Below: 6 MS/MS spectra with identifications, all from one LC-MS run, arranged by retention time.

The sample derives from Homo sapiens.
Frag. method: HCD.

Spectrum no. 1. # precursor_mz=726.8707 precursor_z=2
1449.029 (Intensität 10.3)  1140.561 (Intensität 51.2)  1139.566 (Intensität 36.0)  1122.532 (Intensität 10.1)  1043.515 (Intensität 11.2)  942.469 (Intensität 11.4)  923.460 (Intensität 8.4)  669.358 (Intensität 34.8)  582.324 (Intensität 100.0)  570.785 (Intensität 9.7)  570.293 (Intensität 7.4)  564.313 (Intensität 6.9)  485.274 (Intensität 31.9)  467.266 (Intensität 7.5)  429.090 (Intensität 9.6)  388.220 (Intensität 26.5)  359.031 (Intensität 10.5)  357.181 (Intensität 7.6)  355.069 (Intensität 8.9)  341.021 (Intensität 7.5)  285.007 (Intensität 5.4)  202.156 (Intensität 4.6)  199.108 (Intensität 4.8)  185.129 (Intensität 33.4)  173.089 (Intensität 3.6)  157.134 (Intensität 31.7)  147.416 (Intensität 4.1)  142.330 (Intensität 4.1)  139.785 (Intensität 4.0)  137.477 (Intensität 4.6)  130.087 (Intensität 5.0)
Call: LAQPTGSQ[Deamidated]SPPPGSK
Confidence in the match: high, 98%
Backbone bonds with an ion: 8 of 14; Measured neutral mass: 1451.727 Da; Order not fixed by the main ion series: L1-A2, G6-Q8, P12-K15
Peak annotations: 130.087 = y1-17, 157.134 = a2, 185.129 = b2, 199.108 = internal PT, 388.220 = y4, 467.266 = y5-18, 485.274 = y5, 564.313 = y6-18, 570.785 = y12^2, 582.324 = y6, 669.358 = y7, 942.469 = y10, 1043.515 = y11, 1122.532 = y12-18, 1140.561 = y12

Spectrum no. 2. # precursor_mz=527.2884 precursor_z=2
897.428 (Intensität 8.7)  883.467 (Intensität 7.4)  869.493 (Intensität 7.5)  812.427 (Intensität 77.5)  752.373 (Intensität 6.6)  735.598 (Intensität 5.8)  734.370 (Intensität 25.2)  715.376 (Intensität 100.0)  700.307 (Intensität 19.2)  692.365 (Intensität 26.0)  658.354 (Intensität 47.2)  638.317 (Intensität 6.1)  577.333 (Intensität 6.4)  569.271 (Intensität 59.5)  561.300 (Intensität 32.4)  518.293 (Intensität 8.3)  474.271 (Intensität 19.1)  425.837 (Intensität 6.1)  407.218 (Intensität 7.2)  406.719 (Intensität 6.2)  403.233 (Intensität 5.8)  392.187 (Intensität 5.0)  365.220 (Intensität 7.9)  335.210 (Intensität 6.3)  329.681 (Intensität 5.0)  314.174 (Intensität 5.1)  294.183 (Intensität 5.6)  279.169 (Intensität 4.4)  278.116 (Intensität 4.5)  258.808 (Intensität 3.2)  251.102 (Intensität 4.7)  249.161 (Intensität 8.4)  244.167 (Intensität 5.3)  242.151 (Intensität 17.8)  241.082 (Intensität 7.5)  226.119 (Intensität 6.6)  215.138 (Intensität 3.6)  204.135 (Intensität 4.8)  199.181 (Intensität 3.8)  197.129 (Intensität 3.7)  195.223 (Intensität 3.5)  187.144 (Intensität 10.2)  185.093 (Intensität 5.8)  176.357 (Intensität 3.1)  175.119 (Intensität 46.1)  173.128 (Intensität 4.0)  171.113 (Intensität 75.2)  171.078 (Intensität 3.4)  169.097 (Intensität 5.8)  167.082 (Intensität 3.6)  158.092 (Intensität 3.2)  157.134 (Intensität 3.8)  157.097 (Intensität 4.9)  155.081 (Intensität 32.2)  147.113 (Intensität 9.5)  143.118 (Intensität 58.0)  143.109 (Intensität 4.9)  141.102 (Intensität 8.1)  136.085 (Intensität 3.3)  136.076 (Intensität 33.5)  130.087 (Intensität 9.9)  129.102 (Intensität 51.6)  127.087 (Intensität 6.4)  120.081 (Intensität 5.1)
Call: AVAPGPSALDR
Confidence in the match: high, 99%
Backbone bonds with an ion: 8 of 10; Measured neutral mass: 1052.562 Da; Order not fixed by the main ion series: A1-V2, L9-D10
Peak annotations: 127.087 = internal PG-28, 141.102 = internal AP-28, 143.118 = a2, 155.081 = internal PG, 157.097 = internal PS-28, 158.092 = y1-17, 167.082 = internal PS-18, 169.097 = internal AP, 171.113 = b2, 175.119 = y1, 185.093 = internal PS, 226.119 = internal APG, 242.151 = b3, 329.681 = y6^2, 403.233 = y3, 406.719 = y8^2, 474.271 = y4, 561.300 = y5, 658.354 = y6, 715.376 = y7, 812.427 = y8, 883.467 = y9

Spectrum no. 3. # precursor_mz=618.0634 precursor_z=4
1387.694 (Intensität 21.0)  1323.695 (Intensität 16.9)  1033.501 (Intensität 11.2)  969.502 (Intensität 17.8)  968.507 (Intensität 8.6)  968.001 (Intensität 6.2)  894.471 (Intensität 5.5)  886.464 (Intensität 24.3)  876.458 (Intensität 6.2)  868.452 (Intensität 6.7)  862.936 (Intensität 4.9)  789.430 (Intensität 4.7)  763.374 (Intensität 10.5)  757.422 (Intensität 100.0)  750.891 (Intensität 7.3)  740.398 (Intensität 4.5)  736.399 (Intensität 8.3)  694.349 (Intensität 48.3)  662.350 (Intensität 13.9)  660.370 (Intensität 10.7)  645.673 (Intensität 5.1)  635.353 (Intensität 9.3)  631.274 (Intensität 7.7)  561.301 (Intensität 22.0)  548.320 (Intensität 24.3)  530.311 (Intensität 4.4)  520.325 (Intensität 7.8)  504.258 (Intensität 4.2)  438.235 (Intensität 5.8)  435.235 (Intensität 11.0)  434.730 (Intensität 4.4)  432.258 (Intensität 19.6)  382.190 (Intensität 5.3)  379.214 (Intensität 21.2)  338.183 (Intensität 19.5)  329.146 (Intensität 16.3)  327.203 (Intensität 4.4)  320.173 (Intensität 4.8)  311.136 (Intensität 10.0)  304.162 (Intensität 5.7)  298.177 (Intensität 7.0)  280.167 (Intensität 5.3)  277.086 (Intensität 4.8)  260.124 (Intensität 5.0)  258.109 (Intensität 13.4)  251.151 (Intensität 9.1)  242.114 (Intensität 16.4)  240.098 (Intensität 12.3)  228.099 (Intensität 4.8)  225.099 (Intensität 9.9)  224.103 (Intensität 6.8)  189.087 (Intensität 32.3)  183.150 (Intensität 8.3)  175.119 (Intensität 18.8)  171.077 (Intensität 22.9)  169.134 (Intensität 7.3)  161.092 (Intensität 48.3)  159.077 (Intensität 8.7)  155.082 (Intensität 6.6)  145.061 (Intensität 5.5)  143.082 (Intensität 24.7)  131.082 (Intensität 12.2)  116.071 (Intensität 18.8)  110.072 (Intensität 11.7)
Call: TSSATSPISHLPGSLM[Oxidation]EPVEKER
Confidence in the match: high, 99%
Backbone bonds with an ion: 13 of 22; Measured neutral mass: 2468.224 Da; Order not fixed by the main ion series: T1-S2, S3-S6, P7-I8, S9-H10, P12-L15
Peak annotations: 110.072 = immonium H, 131.082 = internal SA-28, 145.061 = internal GS, 155.082 = internal PG, 159.077 = internal SA, 161.092 = a2, 171.077 = b2-18, 175.119 = y1, 189.087 = b2, 224.103 = internal PGS-18, 225.099 = internal SH, 242.114 = internal PGS, 251.151 = internal HL, 258.109 = b3-18, 260.124 = internal SAT, 277.086 = internal M[Oxidation]E, 280.167 = internal SPI-18, 298.177 = internal SPI, 304.162 = y2, 320.173 = internal ISH-18, 329.146 = b4-18, 338.183 = internal ISH, 379.214 = y6^2, 432.258 = y3, 434.730 = y7-18^2, 435.235 = internal PISH, 548.320 = internal PISHL, 561.301 = y4, 631.274 = internal PGSLM[Oxidation]E, 645.673 = y17^3, 660.370 = y5, 662.350 = y12-64^2, 694.349 = y12^2, 740.398 = y6-17, 750.891 = y13^2, 757.422 = y6, 862.936 = y15^2, 868.452 = y7-18, 886.464 = y7, 968.001 = y17^2, 968.507 = y17^2 M+1, 969.502 = y8-64, 1033.501 = y8, 1323.695 = y12-64, 1387.694 = y12

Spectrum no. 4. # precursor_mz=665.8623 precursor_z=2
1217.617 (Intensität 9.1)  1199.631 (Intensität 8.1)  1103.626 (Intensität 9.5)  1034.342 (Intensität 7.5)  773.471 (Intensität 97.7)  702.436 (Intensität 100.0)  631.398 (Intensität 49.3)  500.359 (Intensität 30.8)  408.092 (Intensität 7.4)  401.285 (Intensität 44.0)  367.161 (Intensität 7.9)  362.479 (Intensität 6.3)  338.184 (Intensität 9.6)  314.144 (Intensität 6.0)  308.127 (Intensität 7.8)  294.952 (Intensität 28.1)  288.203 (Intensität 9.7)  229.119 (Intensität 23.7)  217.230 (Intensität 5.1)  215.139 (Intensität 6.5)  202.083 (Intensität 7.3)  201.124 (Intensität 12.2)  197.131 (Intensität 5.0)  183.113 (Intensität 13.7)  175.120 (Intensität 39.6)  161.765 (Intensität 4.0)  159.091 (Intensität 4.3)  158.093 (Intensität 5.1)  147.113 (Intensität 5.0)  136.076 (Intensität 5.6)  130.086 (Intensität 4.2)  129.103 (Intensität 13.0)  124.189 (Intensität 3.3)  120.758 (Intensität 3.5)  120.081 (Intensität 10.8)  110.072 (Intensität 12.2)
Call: LDSNQAAMVLIR
Confidence in the match: high, 99%
Backbone bonds with an ion: 8 of 11; Measured neutral mass: 1329.710 Da; Order not fixed by the main ion series: L1-D2, S3-Q5
Peak annotations: 158.093 = y1-17, 175.120 = y1, 201.124 = a2, 202.083 = internal SN, 229.119 = b2, 288.203 = y2, 314.144 = internal NQA, 401.285 = y3, 500.359 = y4, 631.398 = y5, 702.436 = y6, 773.471 = y7, 1199.631 = y11-18

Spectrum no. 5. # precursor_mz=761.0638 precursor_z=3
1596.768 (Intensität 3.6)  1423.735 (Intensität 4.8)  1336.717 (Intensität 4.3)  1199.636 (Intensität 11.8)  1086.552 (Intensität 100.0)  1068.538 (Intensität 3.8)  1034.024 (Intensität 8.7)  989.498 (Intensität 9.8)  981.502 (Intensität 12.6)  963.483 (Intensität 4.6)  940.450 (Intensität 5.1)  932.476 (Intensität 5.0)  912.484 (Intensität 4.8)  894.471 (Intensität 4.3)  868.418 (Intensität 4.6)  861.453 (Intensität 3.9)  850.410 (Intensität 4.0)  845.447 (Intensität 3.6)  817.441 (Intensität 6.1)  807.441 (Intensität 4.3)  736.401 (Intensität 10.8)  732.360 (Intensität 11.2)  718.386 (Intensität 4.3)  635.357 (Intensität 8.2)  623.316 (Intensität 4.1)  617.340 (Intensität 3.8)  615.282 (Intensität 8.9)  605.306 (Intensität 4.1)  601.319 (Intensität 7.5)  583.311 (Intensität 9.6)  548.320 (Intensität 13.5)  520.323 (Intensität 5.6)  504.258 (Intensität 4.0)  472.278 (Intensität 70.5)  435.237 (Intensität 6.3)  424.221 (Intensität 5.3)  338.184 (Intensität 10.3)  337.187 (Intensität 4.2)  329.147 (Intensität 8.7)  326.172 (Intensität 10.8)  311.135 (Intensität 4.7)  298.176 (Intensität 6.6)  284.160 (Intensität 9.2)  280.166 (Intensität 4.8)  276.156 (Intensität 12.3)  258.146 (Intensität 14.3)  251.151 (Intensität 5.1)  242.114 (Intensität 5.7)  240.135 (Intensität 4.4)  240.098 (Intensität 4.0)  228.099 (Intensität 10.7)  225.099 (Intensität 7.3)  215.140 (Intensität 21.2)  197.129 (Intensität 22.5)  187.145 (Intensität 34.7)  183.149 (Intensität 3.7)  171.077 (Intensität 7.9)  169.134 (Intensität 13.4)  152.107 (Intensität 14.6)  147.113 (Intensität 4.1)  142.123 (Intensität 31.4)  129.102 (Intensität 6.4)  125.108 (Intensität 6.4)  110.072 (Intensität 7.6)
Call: LTSSATSPISHLPGSLMEPVEK
Confidence in the match: high, 99%
Backbone bonds with an ion: 13 of 21; Measured neutral mass: 2280.170 Da; Order not fixed by the main ion series: L1-T2, S3-S7, P8-I9, S10-H11, P19-V20
Peak annotations: 110.072 = immonium H, 129.102 = y1-18, 147.113 = y1, 187.145 = a2, 197.129 = b2-18, 215.140 = b2, 225.099 = internal SH, 242.114 = internal PGS, 251.151 = internal HL, 258.146 = y2-18, 276.156 = y2, 280.166 = internal SPI-18, 284.160 = b3-18, 298.176 = internal SPI, 326.172 = internal EPV, 338.184 = internal ISH, 435.237 = internal PISH, 472.278 = y4, 548.320 = internal PISHL, 583.311 = y5-18, 601.319 = y5, 615.282 = internal PGSLME, 732.360 = y6, 817.441 = y15^2, 845.447 = y7, 932.476 = y8, 981.502 = y19-18^2, 989.498 = y9, 1034.024 = y20^2, 1068.538 = y10-18, 1086.552 = y10, 1199.636 = y11, 1423.735 = y13

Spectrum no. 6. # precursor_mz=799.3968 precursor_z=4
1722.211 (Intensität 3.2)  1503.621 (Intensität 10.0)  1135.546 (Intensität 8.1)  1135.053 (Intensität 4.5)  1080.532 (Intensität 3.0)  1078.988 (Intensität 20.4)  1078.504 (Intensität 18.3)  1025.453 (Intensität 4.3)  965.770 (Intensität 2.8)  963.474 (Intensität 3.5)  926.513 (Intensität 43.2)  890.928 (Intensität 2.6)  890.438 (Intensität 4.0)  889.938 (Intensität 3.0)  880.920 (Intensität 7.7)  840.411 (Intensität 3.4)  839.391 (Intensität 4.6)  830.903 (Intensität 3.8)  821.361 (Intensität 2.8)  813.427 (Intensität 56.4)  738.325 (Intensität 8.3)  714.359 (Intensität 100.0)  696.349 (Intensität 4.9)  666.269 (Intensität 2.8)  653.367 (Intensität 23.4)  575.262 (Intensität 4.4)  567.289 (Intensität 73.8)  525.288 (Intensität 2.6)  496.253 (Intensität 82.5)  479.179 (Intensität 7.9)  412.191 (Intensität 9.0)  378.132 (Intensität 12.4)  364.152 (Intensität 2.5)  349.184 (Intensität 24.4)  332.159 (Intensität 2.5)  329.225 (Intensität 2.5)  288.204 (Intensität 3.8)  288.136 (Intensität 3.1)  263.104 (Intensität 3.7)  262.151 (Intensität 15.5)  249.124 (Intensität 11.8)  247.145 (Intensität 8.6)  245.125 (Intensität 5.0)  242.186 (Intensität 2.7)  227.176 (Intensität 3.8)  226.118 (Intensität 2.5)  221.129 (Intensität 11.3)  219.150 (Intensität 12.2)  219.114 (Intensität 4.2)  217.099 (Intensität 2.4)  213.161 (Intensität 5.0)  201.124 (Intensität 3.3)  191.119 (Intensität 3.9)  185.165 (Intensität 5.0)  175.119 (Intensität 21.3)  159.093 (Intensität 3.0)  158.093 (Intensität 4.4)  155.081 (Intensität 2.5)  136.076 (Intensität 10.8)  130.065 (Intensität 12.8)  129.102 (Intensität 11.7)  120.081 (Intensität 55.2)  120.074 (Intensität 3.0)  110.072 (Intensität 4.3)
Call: KLTFYPPHQDYTWTFDDIIVFAFSSR
Confidence in the match: high, 99%
Backbone bonds with an ion: 13 of 25; Measured neutral mass: 3193.558 Da; Order not fixed by the main ion series: K1-L2, T3-Y5, P6-T14
Peak annotations: 110.072 = immonium H, 120.081 = immonium F, 136.076 = immonium Y, 158.093 = y1-17, 159.093 = immonium W, 175.119 = y1, 185.165 = internal IV-28, 191.119 = internal FA-28, 213.161 = internal IV, 219.114 = internal FA, 219.150 = internal VF-28, 221.129 = internal TF-28, 227.176 = internal II, 242.186 = b2, 245.125 = y2-17, 247.145 = internal VF, 249.124 = internal TF, 262.151 = y2, 263.104 = internal FD, 288.136 = internal TW, 332.159 = y3-17, 349.184 = y3, 364.152 = internal TFD, 378.132 = internal FDD, 412.191 = internal TFY, 479.179 = internal TFDD, 496.253 = y4, 567.289 = y5, 575.262 = internal PPHQD, 653.367 = b5, 696.349 = y6-18, 714.359 = y6, 738.325 = internal PPHQDY, 813.427 = y7, 830.903 = b13-17^2, 880.920 = b14-18^2, 889.938 = b14^2, 890.438 = b14^2 M+1, 926.513 = y8, 963.474 = b15^2, 1078.504 = b17^2, 1135.053 = b18^2, 1135.546 = b18^2 M+1